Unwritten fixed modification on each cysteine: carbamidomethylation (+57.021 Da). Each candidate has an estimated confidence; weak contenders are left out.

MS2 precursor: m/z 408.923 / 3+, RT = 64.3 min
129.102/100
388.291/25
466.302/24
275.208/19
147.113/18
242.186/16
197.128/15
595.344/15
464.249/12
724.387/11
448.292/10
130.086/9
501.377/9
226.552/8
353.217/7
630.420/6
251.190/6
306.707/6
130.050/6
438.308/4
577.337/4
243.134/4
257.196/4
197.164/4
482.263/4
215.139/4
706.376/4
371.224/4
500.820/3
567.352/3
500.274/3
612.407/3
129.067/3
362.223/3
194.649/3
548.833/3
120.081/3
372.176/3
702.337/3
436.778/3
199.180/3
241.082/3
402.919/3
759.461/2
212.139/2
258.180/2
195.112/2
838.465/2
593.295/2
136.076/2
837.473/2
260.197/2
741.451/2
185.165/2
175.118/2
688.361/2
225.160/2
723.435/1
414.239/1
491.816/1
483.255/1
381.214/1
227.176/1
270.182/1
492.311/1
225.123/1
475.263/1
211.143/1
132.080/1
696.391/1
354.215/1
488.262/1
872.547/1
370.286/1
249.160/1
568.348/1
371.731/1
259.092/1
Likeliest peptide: [Gln->pyro-Glu]-QIKLEEILKK (99%)
PTMs: cyclisation to pyroglutamate on the N-terminus | Chemical formula: C57H101N13O16 | Bond coverage: 8 of 9 | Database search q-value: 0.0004 | Protein: Translation initiation factor IF-2 (infB, H9UDP3) | Neutral mass: 1223.747 Da
Fragment ions:
147.113  y1 +K
275.208  y2 +K
388.291  y3 +L
194.649  y3++
501.377  y4 +I
251.190  y4++
630.420  y5 +E
759.461  y6 +E
872.547  y7 +L
436.778  y7++
500.820  y8++ +K
225.123  b2 +[Gln->pyro-Glu]-QI
353.217  b3 +K
466.302  b4 +L
595.344  b5 +E
724.387  b6 +E
837.473  b7 +I
129.102  y1-H2O
130.086  y1-NH3
257.196  y2-H2O
258.180  y2-NH3
612.407  y5-H2O
306.707  y5-H2O++
741.451  y6-H2O
371.224  y6-H2O++
491.816  y8-H2O++
492.311  y8-NH3++
448.292  b4-H2O
577.337  b5-H2O
706.376  b6-H2O
197.128  a2
438.308  a4
567.352  a5
696.391  a6
402.919  precursor-H2O+++
199.180  internal IL-CO
215.139  internal LE-CO
227.176  internal IL
241.082  internal EE-H2O
242.186  internal IK
243.134  internal LE
259.092  internal EE
372.176  internal LEE
500.274  internal KLEE

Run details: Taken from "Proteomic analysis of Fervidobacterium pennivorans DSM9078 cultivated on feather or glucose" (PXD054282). Sample origin: Fervidobacterium pennivorans DSM 9078. Sample conditions: strain: DSM 9078; genome: CP003260. The enzyme used for digestion was trypsin. Mass spectrometer used: Orbitrap Exploris 480.